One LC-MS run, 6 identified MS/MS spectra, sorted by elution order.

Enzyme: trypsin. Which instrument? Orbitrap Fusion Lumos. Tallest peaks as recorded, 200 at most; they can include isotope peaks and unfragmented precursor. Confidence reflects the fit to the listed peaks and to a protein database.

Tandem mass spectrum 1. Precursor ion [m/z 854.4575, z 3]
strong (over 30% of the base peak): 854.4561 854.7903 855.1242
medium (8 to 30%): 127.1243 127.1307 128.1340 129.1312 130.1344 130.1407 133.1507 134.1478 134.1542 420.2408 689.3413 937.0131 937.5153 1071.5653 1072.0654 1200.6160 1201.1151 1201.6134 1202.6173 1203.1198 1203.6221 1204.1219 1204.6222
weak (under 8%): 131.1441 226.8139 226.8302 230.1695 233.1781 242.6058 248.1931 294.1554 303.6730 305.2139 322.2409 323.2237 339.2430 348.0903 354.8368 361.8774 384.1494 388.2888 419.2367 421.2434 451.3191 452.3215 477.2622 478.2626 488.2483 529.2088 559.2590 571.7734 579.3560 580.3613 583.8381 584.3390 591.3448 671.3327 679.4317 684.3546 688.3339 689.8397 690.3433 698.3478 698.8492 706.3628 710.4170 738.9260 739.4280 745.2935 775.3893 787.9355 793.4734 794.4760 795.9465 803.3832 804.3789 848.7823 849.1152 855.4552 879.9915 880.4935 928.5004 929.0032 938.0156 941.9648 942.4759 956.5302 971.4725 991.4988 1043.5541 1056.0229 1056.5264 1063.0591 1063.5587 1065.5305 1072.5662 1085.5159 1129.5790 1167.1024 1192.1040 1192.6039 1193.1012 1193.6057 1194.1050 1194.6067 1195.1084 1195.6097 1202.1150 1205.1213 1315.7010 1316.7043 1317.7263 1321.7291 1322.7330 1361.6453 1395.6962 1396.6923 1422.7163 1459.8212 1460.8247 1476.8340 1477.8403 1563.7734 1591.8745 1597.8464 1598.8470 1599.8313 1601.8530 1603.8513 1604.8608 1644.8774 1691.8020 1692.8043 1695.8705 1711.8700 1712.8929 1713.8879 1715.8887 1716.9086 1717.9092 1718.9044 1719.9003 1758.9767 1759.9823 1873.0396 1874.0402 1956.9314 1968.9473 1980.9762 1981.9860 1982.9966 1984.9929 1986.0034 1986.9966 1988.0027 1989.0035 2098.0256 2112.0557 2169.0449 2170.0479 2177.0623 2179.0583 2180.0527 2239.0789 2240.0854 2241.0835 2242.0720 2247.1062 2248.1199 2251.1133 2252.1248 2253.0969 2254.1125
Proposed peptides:
  [+304.2071]-DGPDNPANGPRPLYNVEK[+304.2071] [confident]
Monoisotopic mass: 2560.3531 Da
Observed mass: 2560.351 Da
Fragment ions: 127.1243 [reporter ion]; 127.1307 [reporter ion]; 128.1340 [reporter ion]; 129.1312 [reporter ion]; 130.1344 [reporter ion]; 130.1407 [reporter ion]; 131.1441 [reporter ion]; 133.1507 [reporter ion]; 134.1478 [reporter ion]; 134.1542 [reporter ion]; 305.2139 [intact tag]; 384.1494 [int(GPDN)]; 420.2408 [b1]; 421.2434 [b1 13C]; 451.3191 [y1]; 452.3215 [y1 13C]; 477.2622 [b2]; 478.2626 [b2 13C]; 488.2483 [int(PLYN)]; 580.3613 [y2]; 583.8381 [y7^2]; 584.3390 [y7^2 13C]; 671.3327 [b4-H2O]; 679.4317 [y3]; 689.3413 [b4]; 690.3433 [b4 13C]; 698.3478 [b11^2]; 698.8492 [b11^2 13C]; 710.4170 [y9^2]; 738.9260 [y10^2]; 739.4280 [y10^2 13C]; 775.3893 [a5]; 793.4734 [y4]; 794.4760 [y4 13C]; 795.9465 [y11^2]; 803.3832 [b5]; 848.7823 [precursor-NH3^3]; 849.1152 [precursor-NH3^3 13C]; 854.4561 [precursor^3]; 854.7903 [precursor^3 13C]; 855.1242 [precursor^3 13C2]; 855.4552 [precursor^3 13C3]; 879.9915 [y13^2]; 880.4935 [y13^2 13C]; 928.5004 [y14-NH3^2]; 929.0032 [y14-NH3^2 13C]; 937.0131 [y14^2]; 937.5153 [y14^2 13C]; 938.0156 [y14^2 13C2]; 941.9648 [b15^2]; 956.5302 [y5]; 971.4725 [b7]; 991.4988 [b16^2]; 1056.0229 [b17^2]; 1056.5264 [b17^2 13C]; 1063.0591 [y17-NH3^2]; 1063.5587 [y17-NH3^2 13C]; 1071.5653 [y17^2]; 1072.0654 [y17^2 13C]; 1072.5662 [y17^2 13C2]; 1085.5159 [b8]; 1395.6962 [b11]; 1396.6923 [b11 13C]; 1459.8212 [y10-NH3]; 1460.8247 [y10-NH3 13C]; 1476.8340 [y10]; 1477.8403 [y10 13C]; 1758.9767 [y13]; 1759.9823 [y13 13C]; 1981.9860 [b16]; 1982.9966 [b16 13C]

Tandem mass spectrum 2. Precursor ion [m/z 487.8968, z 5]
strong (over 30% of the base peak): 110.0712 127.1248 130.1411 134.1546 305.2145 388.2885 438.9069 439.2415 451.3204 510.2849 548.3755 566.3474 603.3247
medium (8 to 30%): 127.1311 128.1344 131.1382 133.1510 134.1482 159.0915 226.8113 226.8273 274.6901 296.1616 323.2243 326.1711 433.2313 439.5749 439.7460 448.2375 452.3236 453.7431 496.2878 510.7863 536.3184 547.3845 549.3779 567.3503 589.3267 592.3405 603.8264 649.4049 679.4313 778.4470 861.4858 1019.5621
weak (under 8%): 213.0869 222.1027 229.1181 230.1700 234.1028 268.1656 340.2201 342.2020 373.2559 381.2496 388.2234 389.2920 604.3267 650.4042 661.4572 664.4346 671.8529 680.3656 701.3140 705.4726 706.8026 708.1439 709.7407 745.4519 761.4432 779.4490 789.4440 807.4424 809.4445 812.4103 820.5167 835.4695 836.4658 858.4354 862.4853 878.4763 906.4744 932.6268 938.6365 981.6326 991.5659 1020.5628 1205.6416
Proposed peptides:
  [+304.2071]-RAENMLWHK[+304.2071]LPK[+304.2071] [confident]
Monoisotopic mass: 2434.4453 Da
Observed mass: 2434.448 Da
Fragment ions: 110.0712 [H immonium]; 127.1248 [reporter ion]; 127.1311 [reporter ion]; 128.1344 [reporter ion]; 130.1411 [reporter ion]; 131.1382 [reporter ion]; 133.1510 [reporter ion]; 134.1482 [reporter ion]; 134.1546 [reporter ion]; 159.0915 [W immonium]; 274.6901 [y2^2]; 305.2145 [intact tag]; 388.2234 [b4^2]; 448.2375 [b8^3]; 451.3204 [y1]; 452.3236 [y1 13C]; 453.7431 [b5^2]; 510.2849 [b6^2]; 510.7863 [b6^2 13C]; 547.3845 [y4^2]; 548.3755 [y2]; 549.3779 [y2 13C]; 592.3405 [b9^3]; 603.3247 [b7^2]; 603.8264 [b7^2 13C]; 604.3267 [b7^2 13C2]; 661.4572 [y3]; 671.8529 [b8^2]; 906.4744 [b5]; 991.5659 [a6]; 1019.5621 [b6]; 1020.5628 [b6 13C]; 1205.6416 [b7]

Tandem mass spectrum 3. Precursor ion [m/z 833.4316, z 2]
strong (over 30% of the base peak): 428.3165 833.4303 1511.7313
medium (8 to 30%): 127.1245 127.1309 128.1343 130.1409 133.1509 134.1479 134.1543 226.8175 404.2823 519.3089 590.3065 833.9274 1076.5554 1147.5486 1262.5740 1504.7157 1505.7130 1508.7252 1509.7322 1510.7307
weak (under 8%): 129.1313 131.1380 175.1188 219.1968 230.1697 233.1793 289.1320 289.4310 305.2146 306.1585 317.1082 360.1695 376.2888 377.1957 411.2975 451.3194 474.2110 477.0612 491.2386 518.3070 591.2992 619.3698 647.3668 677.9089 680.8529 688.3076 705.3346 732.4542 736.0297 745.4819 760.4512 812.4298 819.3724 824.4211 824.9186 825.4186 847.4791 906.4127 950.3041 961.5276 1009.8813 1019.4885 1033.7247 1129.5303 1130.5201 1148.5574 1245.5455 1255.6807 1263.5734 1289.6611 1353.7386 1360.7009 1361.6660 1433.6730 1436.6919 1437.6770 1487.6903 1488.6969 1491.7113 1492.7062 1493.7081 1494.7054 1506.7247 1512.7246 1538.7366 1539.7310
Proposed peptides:
  [+304.2071]-VDQLSNDVNAMR [confident]
Monoisotopic mass: 1664.8477 Da
Observed mass: 1664.849 Da
Fragment ions: 127.1245 [reporter ion]; 127.1309 [reporter ion]; 128.1343 [reporter ion]; 129.1313 [reporter ion]; 130.1409 [reporter ion]; 131.1380 [reporter ion]; 133.1509 [reporter ion]; 134.1479 [reporter ion]; 134.1543 [reporter ion]; 175.1188 [y1]; 289.1320 [y2-NH3]; 305.2146 [intact tag]; 306.1585 [y2]; 317.1082 [int(SND)]; 360.1695 [y3-NH3]; 376.2888 [a1]; 377.1957 [y3]; 404.2823 [b1]; 474.2110 [y4-NH3]; 491.2386 [y4]; 519.3089 [b2]; 590.3065 [y5]; 619.3698 [a3]; 647.3668 [b3]; 688.3076 [y6-NH3]; 705.3346 [y6]; 732.4542 [a4]; 760.4512 [b4]; 819.3724 [y7]; 824.4211 [precursor-H2O^2]; 824.9186 [precursor-NH3^2]; 825.4186 [precursor-NH3^2 13C]; 833.4303 [precursor^2]; 833.9274 [precursor^2 13C]; 847.4791 [b5]; 906.4127 [y8]; 961.5276 [b6]; 1019.4885 [y9]; 1076.5554 [b7]; 1129.5303 [y10-H2O]; 1130.5201 [y10-NH3]; 1147.5486 [y10]; 1148.5574 [y10 13C]; 1245.5455 [y11-NH3]; 1262.5740 [y11]; 1263.5734 [y11 13C]; 1289.6611 [b9]; 1360.7009 [b10]

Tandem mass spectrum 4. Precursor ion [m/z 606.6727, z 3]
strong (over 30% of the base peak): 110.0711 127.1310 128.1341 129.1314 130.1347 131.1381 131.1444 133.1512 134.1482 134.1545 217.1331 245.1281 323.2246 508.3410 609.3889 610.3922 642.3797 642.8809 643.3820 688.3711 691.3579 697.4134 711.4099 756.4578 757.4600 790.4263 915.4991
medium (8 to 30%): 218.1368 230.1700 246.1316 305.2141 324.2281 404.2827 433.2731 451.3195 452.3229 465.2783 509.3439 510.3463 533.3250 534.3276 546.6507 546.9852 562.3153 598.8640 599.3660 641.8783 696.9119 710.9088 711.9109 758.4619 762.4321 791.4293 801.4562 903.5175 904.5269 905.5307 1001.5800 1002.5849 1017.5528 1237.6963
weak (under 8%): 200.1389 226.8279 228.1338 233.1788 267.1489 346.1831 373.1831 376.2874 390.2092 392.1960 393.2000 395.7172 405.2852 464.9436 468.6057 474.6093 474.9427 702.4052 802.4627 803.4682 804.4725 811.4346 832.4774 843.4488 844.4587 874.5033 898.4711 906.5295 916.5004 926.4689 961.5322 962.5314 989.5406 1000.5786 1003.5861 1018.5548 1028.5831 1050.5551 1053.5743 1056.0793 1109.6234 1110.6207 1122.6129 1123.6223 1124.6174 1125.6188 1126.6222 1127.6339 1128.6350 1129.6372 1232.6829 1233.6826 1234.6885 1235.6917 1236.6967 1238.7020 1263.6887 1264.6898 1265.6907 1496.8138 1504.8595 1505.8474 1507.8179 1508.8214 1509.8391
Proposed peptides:
  [+304.2071]-QEEVINIANIQSR [confident]
Monoisotopic mass: 1816.9968 Da
Observed mass: 1816.996 Da
Fragment ions: 127.1310 [reporter ion]; 128.1341 [reporter ion]; 129.1314 [reporter ion]; 130.1347 [reporter ion]; 131.1381 [reporter ion]; 131.1444 [reporter ion]; 133.1512 [reporter ion]; 134.1482 [reporter ion]; 134.1545 [reporter ion]; 305.2141 [intact tag]; 373.1831 [y3-NH3]; 390.2092 [y3]; 433.2731 [b1]; 562.3153 [b2]; 688.3711 [y6]; 691.3579 [b3]; 762.4321 [a4]; 790.4263 [b4]; 791.4293 [b4 13C]; 801.4562 [y7]; 802.4627 [y7 13C]; 803.4682 [y7 13C2]; 804.4725 [y7 13C3]; 898.4711 [y8-NH3]; 903.5175 [b5]; 904.5269 [b5 13C]; 905.5307 [b5 13C2]; 906.5295 [b5 13C3]; 915.4991 [y8]; 916.5004 [y8 13C]; 1017.5528 [b6]; 1018.5548 [b6 13C]; 1028.5831 [y9]; 1110.6207 [y10-NH3]

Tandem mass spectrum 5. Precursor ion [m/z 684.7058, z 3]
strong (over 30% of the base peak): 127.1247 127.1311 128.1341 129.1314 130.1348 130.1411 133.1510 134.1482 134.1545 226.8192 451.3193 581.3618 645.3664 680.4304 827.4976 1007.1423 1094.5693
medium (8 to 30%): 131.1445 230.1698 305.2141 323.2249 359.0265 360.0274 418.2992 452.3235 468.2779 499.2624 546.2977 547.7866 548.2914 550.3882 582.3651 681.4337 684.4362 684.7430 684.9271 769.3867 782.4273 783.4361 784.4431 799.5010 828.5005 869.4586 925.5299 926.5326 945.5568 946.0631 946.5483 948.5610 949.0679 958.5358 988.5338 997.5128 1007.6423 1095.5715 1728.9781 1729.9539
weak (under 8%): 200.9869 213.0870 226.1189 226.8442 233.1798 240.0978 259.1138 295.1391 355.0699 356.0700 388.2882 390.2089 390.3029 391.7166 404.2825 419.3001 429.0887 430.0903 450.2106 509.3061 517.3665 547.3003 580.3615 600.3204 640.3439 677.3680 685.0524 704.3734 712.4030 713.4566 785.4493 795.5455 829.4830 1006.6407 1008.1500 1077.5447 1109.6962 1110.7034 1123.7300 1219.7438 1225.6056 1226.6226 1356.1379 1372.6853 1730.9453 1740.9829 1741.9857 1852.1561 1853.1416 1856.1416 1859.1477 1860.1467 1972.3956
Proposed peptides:
  [+304.2071]-YLVFMPGASHVGVSQR [confident]
Monoisotopic mass: 2051.0947 Da
Observed mass: 2051.096 Da
Fragment ions: 127.1247 [reporter ion]; 127.1311 [reporter ion]; 128.1341 [reporter ion]; 129.1314 [reporter ion]; 130.1348 [reporter ion]; 130.1411 [reporter ion]; 131.1445 [reporter ion]; 133.1510 [reporter ion]; 134.1482 [reporter ion]; 134.1545 [reporter ion]; 226.1189 [int(PGA)]; 305.2141 [intact tag]; 390.2089 [y3]; 391.7166 [y7^2]; 450.2106 [int(PGASH)]; 468.2779 [b1]; 499.2624 [y10^2]; 546.2977 [y5]; 547.3003 [y5 13C]; 547.7866 [y11^2]; 548.2914 [y11^2 13C]; 581.3618 [b2]; 582.3651 [b2 13C]; 645.3664 [y6]; 680.4304 [b3]; 681.4337 [b3 13C]; 704.3734 [b10^2]; 782.4273 [y7]; 783.4361 [y7 13C]; 784.4431 [y7 13C2]; 785.4493 [y7 13C3]; 799.5010 [a4]; 827.4976 [b4]; 828.5005 [b4 13C]; 869.4586 [y8]; 958.5358 [b5]; 997.5128 [y10]; 1077.5447 [y11-NH3]; 1094.5693 [y11]; 1095.5715 [y11 13C]; 1225.6056 [y12]; 1372.6853 [y13]

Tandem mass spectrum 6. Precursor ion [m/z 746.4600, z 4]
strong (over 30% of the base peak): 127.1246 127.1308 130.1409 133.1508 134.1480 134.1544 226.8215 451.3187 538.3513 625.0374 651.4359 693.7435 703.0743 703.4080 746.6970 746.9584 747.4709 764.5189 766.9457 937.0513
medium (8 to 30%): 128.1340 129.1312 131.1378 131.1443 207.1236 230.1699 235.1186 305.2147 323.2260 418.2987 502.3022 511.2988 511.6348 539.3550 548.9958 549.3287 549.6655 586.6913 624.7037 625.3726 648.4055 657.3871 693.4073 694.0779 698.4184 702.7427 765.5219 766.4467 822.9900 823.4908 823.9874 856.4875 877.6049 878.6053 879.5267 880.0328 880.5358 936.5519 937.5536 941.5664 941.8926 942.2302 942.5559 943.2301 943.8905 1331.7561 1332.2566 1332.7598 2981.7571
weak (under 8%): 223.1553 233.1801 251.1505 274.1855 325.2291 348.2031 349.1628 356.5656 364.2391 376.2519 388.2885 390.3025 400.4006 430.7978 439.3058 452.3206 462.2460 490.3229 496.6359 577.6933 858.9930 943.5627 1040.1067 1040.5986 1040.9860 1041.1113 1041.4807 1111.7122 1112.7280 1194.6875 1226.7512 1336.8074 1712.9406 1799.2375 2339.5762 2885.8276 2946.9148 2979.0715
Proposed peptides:
  [+304.2071]-LEK[+304.2071]WQTHLINPHIILSK[+304.2071] [confident]
Monoisotopic mass: 2981.8000 Da
Observed mass: 2981.811 Da
Fragment ions: 127.1246 [reporter ion]; 127.1308 [reporter ion]; 128.1340 [reporter ion]; 129.1312 [reporter ion]; 130.1409 [reporter ion]; 131.1378 [reporter ion]; 131.1443 [reporter ion]; 133.1508 [reporter ion]; 134.1480 [reporter ion]; 134.1544 [reporter ion]; 305.2147 [intact tag]; 348.2031 [int(PHI)]; 349.1628 [int(NPH)]; 390.3025 [a1]; 418.2987 [b1]; 439.3058 [y5^2]; 451.3187 [y1]; 452.3206 [y1 13C]; 462.2460 [int(INPH)]; 490.3229 [b3^2]; 511.2988 [b7^3]; 511.6348 [b7^3 13C]; 538.3513 [y2]; 539.3550 [y2 13C]; 548.9958 [b8^3]; 549.3287 [b8^3 13C]; 549.6655 [b8^3 13C2]; 586.6913 [b9^3]; 624.7037 [b10^3]; 625.0374 [b10^3 13C]; 625.3726 [b10^3 13C2]; 651.4359 [y3]; 702.7427 [b12^3]; 703.0743 [b12^3 13C]; 703.4080 [b12^3 13C2]; 764.5189 [y4]; 765.5219 [y4 13C]; 766.4467 [b7^2]; 766.9457 [b7^2 13C]; 822.9900 [b8^2]; 823.4908 [b8^2 13C]; 823.9874 [b8^2 13C2]; 877.6049 [y5]; 878.6053 [y5 13C]; 879.5267 [b9^2]; 880.0328 [b9^2 13C]; 880.5358 [b9^2 13C2]; 936.5519 [b10^2]; 937.0513 [b10^2 13C]; 937.5536 [b10^2 13C2]; 1111.7122 [y7]